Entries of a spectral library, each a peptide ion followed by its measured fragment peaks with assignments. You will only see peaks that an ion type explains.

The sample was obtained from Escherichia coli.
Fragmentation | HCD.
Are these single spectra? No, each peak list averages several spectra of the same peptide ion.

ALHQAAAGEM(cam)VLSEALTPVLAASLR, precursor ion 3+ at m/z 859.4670
BEGIN PEAKS
110.071 999 [imm. H]
826.512 802 [y8]
322.186 397 [b3]
1327.754 309 [y13]
927.558 276 [y9]
175.118 270 [y1]
169.133 251 [int PV-CO]
304.176 225 [b3-H2O]
197.128 208 [int PV]
266.124 207 [int HQ]
630.391 176 [y6]
1040.644 148 [y10]
157.133 144 [a2]
450.244 136 [b4]
1111.681 132 [y11]
517.308 130 [y5]
185.127 126 [b2]
101.071 107 [imm. Q]
102.055 106 [imm. E]
310.211 86 [int PVL]
288.202 84 [y2]
521.279 82 [b5]
215.138 79 [int LT]
446.271 75 [y4]
1240.723 67 [y12]
288.118 66 [int SEA]
592.319 64 [b6]
251.149 63 [int LH]
729.458 63 [y7]
187.070 63 [int GE]
END PEAKS
Conf.: 95%